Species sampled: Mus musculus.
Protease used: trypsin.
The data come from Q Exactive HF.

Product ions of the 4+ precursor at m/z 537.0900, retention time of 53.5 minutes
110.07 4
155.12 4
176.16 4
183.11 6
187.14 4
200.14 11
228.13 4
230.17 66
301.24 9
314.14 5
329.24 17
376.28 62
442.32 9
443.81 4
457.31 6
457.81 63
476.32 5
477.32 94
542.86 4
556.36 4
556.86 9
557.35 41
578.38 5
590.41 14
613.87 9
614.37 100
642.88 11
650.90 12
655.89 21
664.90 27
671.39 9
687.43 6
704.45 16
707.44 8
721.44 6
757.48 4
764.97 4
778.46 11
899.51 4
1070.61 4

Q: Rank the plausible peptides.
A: (tmt)-VIDK(tmt)PTDTLNITK(tmt) (confidence 90%)

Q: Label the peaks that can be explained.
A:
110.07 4 none
155.12 4 none
176.16 4 none
183.11 6 none
187.14 4 none
200.14 11 internal LN-CO
228.13 4 internal LN
230.17 66 tag ion
301.24 9 a1
314.14 5 internal PTD
329.24 17 b1
376.28 62 y1
442.32 9 b2
443.81 4 none
457.31 6 none
457.81 63 b4++
476.32 5 none
477.32 94 y2
542.86 4 none
556.36 4 none
556.86 9 b6++
557.35 41 b3
578.38 5 none
590.41 14 y3
613.87 9 none
614.37 100 b7++
642.88 11 none
650.90 12 none
655.89 21 b8-H2O++
664.90 27 b8++
671.39 9 internal DK(tmt)PT
687.43 6 y4-NH3
704.45 16 y4
707.44 8 none
721.44 6 b9++
757.48 4 none
764.97 4 none
778.46 11 b10++
899.51 4 none
1070.61 4 none

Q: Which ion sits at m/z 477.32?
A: Identity of m/z 477.32: y2 - the last 2 residues (TK), charge 1+.

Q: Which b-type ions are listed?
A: b1, b2, b3, b4, b6, b7, b8, b9 and b10.